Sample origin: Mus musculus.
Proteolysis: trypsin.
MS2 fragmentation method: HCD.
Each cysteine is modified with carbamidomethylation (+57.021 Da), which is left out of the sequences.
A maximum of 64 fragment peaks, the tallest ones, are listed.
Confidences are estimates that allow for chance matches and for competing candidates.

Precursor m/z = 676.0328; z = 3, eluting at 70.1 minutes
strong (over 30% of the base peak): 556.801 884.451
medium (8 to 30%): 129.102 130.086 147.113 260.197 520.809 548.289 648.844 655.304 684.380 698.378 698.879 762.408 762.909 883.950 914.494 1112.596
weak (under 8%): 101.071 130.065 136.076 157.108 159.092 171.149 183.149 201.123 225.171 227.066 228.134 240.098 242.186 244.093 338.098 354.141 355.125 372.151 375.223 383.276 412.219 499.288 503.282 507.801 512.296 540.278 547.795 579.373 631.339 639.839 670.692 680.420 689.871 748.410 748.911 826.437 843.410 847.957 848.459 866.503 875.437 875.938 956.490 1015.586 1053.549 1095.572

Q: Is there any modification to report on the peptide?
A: The answer is no.

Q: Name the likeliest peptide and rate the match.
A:
* RLIGRTWNDPSVQQDIK 99%

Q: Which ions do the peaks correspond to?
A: 101.07 [imm(Q)] | 129.10 [y1-H2O] | 130.09 [y1-NH3] | 147.11 [y1] | 159.09 [imm(W)] | 228.13 [internal VQ] | 242.19 [y2-H2O] | 244.09 [internal QD] | 260.20 [y2] | 372.15 [internal QQD] | 375.22 [y3] | 383.28 [b3] | 412.22 [internal PSVQ] | 499.29 [b8^2] | 503.28 [y4] | 540.28 [internal PSVQQ] | 547.80 [b9-H2O^2] | 548.29 [b9-NH3^2] | 556.80 [b9^2] | 579.37 [b5-NH3] | 631.34 [y5] | 639.84 [b11-H2O^2] | 648.84 [b11^2] | 655.30 [internal PSVQQD] | 680.42 [b6-NH3] | 689.87 [b12-NH3^2] | 698.38 [b12^2] | 698.88 [b12^2+i] | 762.41 [b13^2] | 762.91 [b13^2+i] | 826.44 [b14^2] | 866.50 [b7-NH3] | 875.44 [b15-NH3^2] | 875.94 [b15-NH3^2+i] | 883.95 [b15^2] | 884.45 [b15^2+i] | 914.49 [y8] | 1095.57 [b9-NH3] | 1112.60 [b9]

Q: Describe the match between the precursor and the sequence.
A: Error in ppm: +0.5 (calculated m/z 676.0325).

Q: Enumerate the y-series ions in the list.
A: y1, y2, y3, y4, y5 and y8.

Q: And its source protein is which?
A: Endoplasmic reticulum chaperone BiP (Hspa5, P20029), residues 98 to 114.